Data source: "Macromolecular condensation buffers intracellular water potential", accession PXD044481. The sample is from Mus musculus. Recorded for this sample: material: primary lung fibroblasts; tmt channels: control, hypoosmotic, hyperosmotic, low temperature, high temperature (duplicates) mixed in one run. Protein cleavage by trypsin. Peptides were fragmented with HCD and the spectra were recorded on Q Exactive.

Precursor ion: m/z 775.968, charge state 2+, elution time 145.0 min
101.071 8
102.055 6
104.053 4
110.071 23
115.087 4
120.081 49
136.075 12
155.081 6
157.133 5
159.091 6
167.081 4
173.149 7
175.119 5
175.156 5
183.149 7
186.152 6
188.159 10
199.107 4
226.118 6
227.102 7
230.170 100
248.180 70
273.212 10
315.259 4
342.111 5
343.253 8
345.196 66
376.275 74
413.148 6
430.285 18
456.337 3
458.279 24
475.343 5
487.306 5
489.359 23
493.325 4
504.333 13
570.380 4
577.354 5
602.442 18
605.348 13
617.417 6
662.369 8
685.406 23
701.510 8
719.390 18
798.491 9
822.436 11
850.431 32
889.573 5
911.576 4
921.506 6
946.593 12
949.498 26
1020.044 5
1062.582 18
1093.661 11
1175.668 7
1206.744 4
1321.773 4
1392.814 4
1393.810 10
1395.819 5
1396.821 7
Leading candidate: (+229.16)-DIFGGMVLLK(+229.16)
Assignment confidence: 99%
Matched intensity: 62%; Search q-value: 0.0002; Protein: Long-chain fatty acid transport protein 4 (Slc27a4, Q91VE0); Residues: 52-61; Organism: Mus musculus
Peaks accounted for: 230.170 tag ion, 376.275 y1, 345.196 b1, 120.081 imm. F, 850.431 b6, 949.498 b7, 458.279 b2, 489.359 y2, 719.390 b5, 430.285 a2, 602.442 y3, 1062.582 b8, 605.348 b3, 946.593 y7, 1093.661 y8, 822.436 a6, 662.369 b4, 701.510 y4, 1175.668 b9, 921.506 a7, 577.354 a3, 889.573 y6, 1206.744 y9, 104.053 imm. M